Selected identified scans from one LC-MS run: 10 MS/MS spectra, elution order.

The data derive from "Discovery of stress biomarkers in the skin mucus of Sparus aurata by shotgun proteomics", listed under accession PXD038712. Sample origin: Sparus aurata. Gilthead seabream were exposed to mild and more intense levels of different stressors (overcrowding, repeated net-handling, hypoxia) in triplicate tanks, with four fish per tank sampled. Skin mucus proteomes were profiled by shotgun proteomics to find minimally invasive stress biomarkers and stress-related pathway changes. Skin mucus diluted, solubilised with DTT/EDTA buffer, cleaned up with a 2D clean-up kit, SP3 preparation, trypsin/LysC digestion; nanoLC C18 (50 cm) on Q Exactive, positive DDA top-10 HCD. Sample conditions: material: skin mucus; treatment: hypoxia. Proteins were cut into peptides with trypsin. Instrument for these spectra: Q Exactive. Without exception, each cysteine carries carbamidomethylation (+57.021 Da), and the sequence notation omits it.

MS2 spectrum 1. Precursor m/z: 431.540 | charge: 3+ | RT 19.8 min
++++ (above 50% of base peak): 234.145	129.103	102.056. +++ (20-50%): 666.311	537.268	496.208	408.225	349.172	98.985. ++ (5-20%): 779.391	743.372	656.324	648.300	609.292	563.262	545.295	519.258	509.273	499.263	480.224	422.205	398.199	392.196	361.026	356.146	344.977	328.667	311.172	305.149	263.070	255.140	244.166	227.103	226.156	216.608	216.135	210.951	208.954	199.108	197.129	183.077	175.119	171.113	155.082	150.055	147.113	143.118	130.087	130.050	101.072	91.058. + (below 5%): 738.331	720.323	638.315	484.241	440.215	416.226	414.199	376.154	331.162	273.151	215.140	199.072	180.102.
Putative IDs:
  EAKPEELM[Oxidation]DSK, almost certain
Matched intensity: 66%
Source protein: VAMP (vesicle-associated membrane protein)-associated protein B and C (VAPB, A0A671TZL0)
Measured neutral mass: 1291.598 Da
Peak labels:
a1: 102.056
y1-H2O: 129.103
y1-NH3: 130.087
y1: 147.113
b2-H2O: 183.077
int. PE-CO: 199.108
y2-H2O: 216.135
int. KP: 226.156
int. PE: 227.103
y2: 234.145
int. M[Oxidation]D: 263.070
y5-CH4SO 2+: 273.151
y5 2+: 305.149
b3-H2O: 311.172
y3-H2O: 331.162
y3: 349.172
int. PEE: 356.146
int. LM[Oxidation]D: 376.154
b4-H2O: 408.225
int. KPEE: 484.241
y4: 496.208
b5-H2O: 537.268
y5-CH4SO: 545.295
y5: 609.292
b6-H2O: 666.311
y6-H2O: 720.323
y6: 738.331
b7-H2O: 779.391

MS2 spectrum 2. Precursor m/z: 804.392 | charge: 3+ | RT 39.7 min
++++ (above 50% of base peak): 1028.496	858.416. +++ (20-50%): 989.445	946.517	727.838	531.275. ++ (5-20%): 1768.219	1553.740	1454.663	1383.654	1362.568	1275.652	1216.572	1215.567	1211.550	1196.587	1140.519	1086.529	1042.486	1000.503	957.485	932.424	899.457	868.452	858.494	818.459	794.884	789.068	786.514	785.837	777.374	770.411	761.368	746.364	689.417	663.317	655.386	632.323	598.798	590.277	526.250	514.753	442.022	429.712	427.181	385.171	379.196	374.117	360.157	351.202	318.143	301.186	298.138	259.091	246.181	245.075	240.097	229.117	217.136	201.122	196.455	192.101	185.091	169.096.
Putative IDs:
  RKAEAVDEEPAEEVPETPASEK, almost certain
Matched intensity: 62%
Source protein: Nucleolar protein 56 (NOP56, A0A671U415)
Measured neutral mass: 2410.154 Da
Peak labels:
int. PA: 169.096
int. EV-CO: 201.122
int. EV: 229.117
int. DE: 245.075
int. EE: 259.091
int. EPA: 298.138
int. DEE: 374.117
int. PASE: 385.171
int. EEPA: 427.181
y8 2+: 429.712
b9 2+: 514.753
int. PAEEV: 526.250
y5: 531.275
b11 2+: 598.798
y6: 632.323
b6: 655.386
b12 2+: 663.317
b13 2+: 727.838
y7: 761.368
b7: 770.411
b14 2+: 777.374
y8: 858.416
b8: 899.457
b17-NH3 2+: 932.424
y9: 957.485
a9: 1000.503
b9: 1028.496
y10: 1086.529
b11: 1196.587
y11: 1215.567
y11 isotope: 1216.572
y13: 1383.654
b13: 1454.663
b14: 1553.740

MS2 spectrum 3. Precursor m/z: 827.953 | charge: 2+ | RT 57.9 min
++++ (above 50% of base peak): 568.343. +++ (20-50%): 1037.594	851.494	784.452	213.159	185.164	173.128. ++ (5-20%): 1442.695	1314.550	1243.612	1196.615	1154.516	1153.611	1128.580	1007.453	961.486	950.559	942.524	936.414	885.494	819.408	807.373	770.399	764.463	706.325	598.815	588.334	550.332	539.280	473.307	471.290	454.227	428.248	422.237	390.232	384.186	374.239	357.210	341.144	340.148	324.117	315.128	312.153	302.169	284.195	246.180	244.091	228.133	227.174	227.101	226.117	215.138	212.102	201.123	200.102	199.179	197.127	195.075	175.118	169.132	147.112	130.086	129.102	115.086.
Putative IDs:
  SITSTQSVSPVPPQVK, almost certain
Matched intensity: 38%
Source protein: Ubiquitin C-terminal hydrolase L3 (LMO7, A0A671UZP1)
Measured neutral mass: 1653.891 Da
Peak labels:
y1-H2O: 129.102
y1-NH3: 130.086
y1: 147.112
a2: 173.128
b2: 201.123
y2: 246.180
b3: 302.169
y3-NH3: 357.210
y3: 374.239
int. VPPQ: 422.237
y4: 471.290
y5: 568.343
y7: 764.463
y8: 851.494
y9: 950.559
y10: 1037.594

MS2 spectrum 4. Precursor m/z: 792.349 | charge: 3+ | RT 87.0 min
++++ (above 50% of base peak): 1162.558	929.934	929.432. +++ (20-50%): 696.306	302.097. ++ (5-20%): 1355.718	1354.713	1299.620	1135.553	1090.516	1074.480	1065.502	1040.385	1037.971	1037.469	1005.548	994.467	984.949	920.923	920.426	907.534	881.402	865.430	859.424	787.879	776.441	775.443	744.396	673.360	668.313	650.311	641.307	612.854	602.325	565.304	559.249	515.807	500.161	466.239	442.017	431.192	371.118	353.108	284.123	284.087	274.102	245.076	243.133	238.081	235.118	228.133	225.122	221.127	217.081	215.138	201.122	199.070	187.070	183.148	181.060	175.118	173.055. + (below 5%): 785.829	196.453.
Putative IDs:
  DGESEPGEFQHPAEGGWVYQR, almost certain
Matched intensity: 72%
Source protein: pyridoxal 5'-phosphate synthase (PNPO, A0A671WPR2)
Measured neutral mass: 2374.025 Da
Peak labels:
b2: 173.055
y1: 175.118
int. GE: 187.070
int. ES-H2O: 199.070
int. ES: 217.081
int. HP: 235.118
a3: 274.102
b3-H2O: 284.087
int. EPG: 284.123
b3: 302.097
b4-H2O: 371.118
int. PGEF: 431.192
y3: 466.239
b5-H2O: 500.161
int. PGEFQ: 559.249
y4: 565.304
y11-H2O 2+: 641.307
y11 2+: 650.311
int. PGEFQH: 696.306
y13 2+: 787.879
y7: 865.430
y16-H2O 2+: 920.426
y16-NH3 2+: 920.923
y16 2+: 929.432
y16 2+ isotope: 929.934
y17-H2O 2+: 984.949
y8: 994.467
y18 2+: 1037.469
y18 2+ isotope: 1037.971
y9: 1065.502
y10: 1162.558
y11: 1299.620

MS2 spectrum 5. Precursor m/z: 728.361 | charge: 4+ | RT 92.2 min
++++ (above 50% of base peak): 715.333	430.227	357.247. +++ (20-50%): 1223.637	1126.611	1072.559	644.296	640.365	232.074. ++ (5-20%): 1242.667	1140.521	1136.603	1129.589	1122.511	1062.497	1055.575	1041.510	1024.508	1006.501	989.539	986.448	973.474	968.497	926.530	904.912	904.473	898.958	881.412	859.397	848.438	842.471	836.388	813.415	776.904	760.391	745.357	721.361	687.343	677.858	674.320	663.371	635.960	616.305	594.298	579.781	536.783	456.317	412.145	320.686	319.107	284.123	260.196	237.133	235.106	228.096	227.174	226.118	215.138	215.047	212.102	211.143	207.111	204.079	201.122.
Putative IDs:
  RQETEAPSSQTASASHLDLNFPLPGEK, highly likely
Matched intensity: 39%
Source protein: Mini-chromosome maintenance complex-binding protein (MCMBP, A0A671XU65)
Measured neutral mass: 2909.415 Da
Peak labels:
int. PGE: 284.123
y6 2+: 320.686
y4: 430.227
a5: 616.305
y6: 640.365
b5: 644.296
a6: 687.343
b6: 715.333
y14-H2O 2+: 760.391
y16 2+: 848.438
b8-H2O: 881.412
y17 2+: 898.958
b9: 986.448
y19 2+: 1006.501
y20-NH3 2+: 1041.510
b20 2+: 1062.497
y10: 1129.589
y11: 1242.667

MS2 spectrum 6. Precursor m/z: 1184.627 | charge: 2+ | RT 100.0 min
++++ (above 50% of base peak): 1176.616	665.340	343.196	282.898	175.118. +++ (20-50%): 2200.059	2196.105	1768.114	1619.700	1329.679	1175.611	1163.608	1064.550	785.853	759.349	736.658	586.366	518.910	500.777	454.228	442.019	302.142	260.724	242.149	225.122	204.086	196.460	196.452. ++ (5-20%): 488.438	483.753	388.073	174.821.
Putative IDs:
  IQTLQLQVDEAEERELAVQR, highly likely
Matched intensity: 36%
Source protein: Tropomyosin 4b (tpm4b, A0A671YX44)
Measured neutral mass: 2367.239 Da
Peak labels:
y1: 175.118
b2-NH3: 225.122
b2: 242.149
b3: 343.196
y5: 586.366
y11 2+: 665.340
precursor-H2O 2+: 1175.611
y11: 1329.679

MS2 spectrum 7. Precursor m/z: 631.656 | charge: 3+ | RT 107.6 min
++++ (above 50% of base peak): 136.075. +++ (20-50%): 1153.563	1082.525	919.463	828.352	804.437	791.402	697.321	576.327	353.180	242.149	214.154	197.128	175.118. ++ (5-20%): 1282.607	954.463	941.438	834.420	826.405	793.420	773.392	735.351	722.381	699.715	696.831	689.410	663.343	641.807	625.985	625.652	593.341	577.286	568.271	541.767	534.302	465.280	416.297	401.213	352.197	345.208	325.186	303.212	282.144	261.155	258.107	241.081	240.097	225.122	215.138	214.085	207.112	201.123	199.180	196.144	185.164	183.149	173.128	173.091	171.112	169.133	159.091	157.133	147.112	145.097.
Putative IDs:
  QIGALQEAYDDLCIKR, almost certain
Matched intensity: 63%
Source protein: Ubiquitin-like modifier-activating enzyme ATG7 (ATG7, A0A671VWB8)
Measured neutral mass: 1891.946 Da
Peak labels:
imm. Y: 136.075
int. IG: 171.112
y1: 175.118
a2: 214.154
b2-NH3: 225.122
int. QE-H2O: 240.097
b2: 242.149
int. QE: 258.107
b3-NH3: 282.144
y2: 303.212
y5 2+: 345.208
b4-H2O: 352.197
b4-NH3: 353.180
y3: 416.297
b5-H2O: 465.280
y8 2+: 541.767
y4: 576.327
y9 2+: 577.286
b6-H2O: 593.341
precursor-H2O 3+: 625.652
precursor-H2O 3+ isotope: 625.985
y10 2+: 641.807
y5: 689.410
y11-H2O 2+: 696.831
y11-NH3 2+: 697.321
b7-H2O: 722.381
b8-H2O: 793.420
y6: 804.437
y14 2+: 826.405
y7: 919.463
y8: 1082.525
y9: 1153.563
y10: 1282.607
Probably co-isolated: HPVSLEQYLMEGSYNK [z=3] - y1 147.112, y2 261.155, b5 534.302, y5 568.271, b6 663.343, b7 791.402, y7 828.352, y8 941.438, b8 954.463

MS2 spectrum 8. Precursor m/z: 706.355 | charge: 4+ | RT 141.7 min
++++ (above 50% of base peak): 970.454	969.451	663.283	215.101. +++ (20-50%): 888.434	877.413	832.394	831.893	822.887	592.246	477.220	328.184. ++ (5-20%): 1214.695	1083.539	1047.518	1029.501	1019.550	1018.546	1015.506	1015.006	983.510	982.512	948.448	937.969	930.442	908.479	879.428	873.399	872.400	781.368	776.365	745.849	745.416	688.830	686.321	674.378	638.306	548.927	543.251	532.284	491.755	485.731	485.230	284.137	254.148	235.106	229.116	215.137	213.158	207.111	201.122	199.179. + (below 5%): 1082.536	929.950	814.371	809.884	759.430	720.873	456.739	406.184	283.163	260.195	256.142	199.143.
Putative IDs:
  KPGMTRDDLFNTNATIVATLADACAR, almost certain
Matched intensity: 41%
Source protein: Malate dehydrogenase (MDH2, A0A671X6Z0)
Measured neutral mass: 2821.391 Da
Peak labels:
y3: 406.184
y4: 477.220
y5: 592.246
b11 2+: 638.306
y6: 663.283
b12 2+: 688.830
b13 2+: 745.849
y7: 776.365
b14 2+: 781.368
b15-H2O 2+: 822.887
b15 2+: 831.893
b15 2+ isotope: 832.394
y8: 877.413
b16-H2O 2+: 879.428
b16 2+: 888.434
y9-H2O: 930.442
b17 2+: 937.969
y9: 948.448
b19-H2O 2+: 1015.006
b19-NH3 2+: 1015.506
y10-H2O: 1029.501
y10: 1047.518

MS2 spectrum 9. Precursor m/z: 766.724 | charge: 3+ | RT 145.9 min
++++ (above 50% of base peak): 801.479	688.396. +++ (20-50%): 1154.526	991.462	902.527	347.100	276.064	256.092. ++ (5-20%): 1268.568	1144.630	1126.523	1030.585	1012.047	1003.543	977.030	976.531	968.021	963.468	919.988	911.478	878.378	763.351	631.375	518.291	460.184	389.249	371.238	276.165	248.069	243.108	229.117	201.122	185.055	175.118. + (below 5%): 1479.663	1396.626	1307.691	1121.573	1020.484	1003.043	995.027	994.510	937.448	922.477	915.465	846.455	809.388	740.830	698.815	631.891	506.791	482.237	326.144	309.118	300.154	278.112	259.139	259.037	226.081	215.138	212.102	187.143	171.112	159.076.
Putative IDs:
  DCAIFRDLYNQTLGLELTR, almost certain
Matched intensity: 85%
Source protein: Envoplakin-like (LOC115575925, A0A671U1W8)
Measured neutral mass: 2297.150 Da
Peak labels:
int. LG: 171.112
y1: 175.118
int. TL-CO: 187.143
int. DL-CO: 201.122
int. TL: 215.138
int. DL: 229.117
int. NQ: 243.108
a2: 248.069
y2-NH3: 259.139
b2: 276.064
y2: 276.165
int. YN: 278.112
int. GLE: 300.154
b3: 347.100
y3-H2O: 371.238
y3: 389.249
b4: 460.184
y9-H2O 2+: 506.791
y4: 518.291
y5: 631.375
y6: 688.396
b11 2+: 698.815
b12-NH3 2+: 740.830
b6: 763.351
y7: 801.479
y14 2+: 846.455
b7: 878.378
y8: 902.527
y15-NH3 2+: 911.478
y15 2+: 919.988
a8: 963.468
y16-NH3 2+: 968.021
y16 2+: 976.531
y16 2+ isotope: 977.030
b8: 991.462
y17-H2O 2+: 1003.043
y17-NH3 2+: 1003.543
y17 2+: 1012.047
y9: 1030.585
a9: 1126.523
y10: 1144.630
b9: 1154.526
b10: 1268.568
y11: 1307.691
b11: 1396.626
b12-H2O: 1479.663

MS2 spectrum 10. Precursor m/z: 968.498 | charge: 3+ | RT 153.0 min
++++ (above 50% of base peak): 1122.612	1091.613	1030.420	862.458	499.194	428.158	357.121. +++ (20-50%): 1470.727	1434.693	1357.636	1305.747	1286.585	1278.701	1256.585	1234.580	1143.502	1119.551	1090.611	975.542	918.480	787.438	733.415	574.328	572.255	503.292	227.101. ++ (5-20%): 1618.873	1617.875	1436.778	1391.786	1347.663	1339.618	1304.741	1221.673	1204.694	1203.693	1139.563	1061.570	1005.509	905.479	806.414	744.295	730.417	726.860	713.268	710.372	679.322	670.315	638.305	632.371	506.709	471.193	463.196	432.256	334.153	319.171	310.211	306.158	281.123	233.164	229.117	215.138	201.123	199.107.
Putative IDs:
  WFEVSPHQAGFPELGVFIETSLLGSR, almost certain
Matched intensity: 26%
Source protein: Cytosolic phospholipase A2 gamma-like (LOC115595921, A0A671V3E2)
Measured neutral mass: 2902.472 Da
Peak labels:
a2: 306.158
y3: 319.171
b2: 334.153
y4: 432.256
b3: 463.196
y6: 632.371
int. PHQAGF: 638.305
y7: 733.415
y8: 862.458
y9: 975.542
y10: 1122.612
y11: 1221.673
y12: 1278.701
b11: 1286.585
y13: 1391.786
y15: 1617.875
y15 isotope: 1618.873